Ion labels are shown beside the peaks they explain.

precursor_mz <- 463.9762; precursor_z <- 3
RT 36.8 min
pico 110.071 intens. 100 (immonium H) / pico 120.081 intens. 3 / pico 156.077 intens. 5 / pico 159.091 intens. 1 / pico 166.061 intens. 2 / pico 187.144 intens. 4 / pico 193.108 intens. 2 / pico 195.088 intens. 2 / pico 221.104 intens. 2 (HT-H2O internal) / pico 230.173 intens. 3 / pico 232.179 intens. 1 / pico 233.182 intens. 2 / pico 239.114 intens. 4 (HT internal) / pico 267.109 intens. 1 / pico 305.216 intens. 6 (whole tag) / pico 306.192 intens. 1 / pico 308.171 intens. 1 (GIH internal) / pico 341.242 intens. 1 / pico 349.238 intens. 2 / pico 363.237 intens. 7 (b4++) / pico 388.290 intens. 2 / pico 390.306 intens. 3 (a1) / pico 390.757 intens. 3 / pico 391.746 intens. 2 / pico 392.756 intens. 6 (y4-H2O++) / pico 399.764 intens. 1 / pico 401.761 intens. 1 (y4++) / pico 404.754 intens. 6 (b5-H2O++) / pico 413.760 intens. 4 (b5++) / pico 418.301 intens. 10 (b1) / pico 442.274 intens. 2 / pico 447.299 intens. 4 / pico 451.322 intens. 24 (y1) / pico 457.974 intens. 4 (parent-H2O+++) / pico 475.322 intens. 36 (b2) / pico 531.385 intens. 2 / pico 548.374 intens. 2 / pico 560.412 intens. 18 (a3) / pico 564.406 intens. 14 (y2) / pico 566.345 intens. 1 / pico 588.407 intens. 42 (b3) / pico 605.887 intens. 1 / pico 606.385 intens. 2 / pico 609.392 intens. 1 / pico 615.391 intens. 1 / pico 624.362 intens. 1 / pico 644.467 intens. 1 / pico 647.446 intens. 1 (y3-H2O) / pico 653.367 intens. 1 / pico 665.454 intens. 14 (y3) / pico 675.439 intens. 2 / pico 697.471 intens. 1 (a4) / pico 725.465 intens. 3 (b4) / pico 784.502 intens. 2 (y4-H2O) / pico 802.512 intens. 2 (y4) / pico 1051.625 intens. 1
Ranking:
1) [TMTpro]-LGIHTIK[TMTpro]	99%
PTMs: a TMTpro tag on the N-terminus and a TMTpro tag on K7
Formula: C52[13C]14H114N12[15N]4O15
Precursor error: +4.8 ppm
Bond coverage: 6 of 6
Source protein: Acyl-CoA dehydrogenase family member 10 (ACAD10, Q6JQN1)
Precursor neutral mass: 1388.907 Da

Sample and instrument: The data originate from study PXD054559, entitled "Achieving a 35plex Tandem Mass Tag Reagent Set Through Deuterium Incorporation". Sample origin: Homo sapiens. Sample conditions: material: cells. Peptides were generated by digestion with trypsin. Fragmentation was carried out by HCD.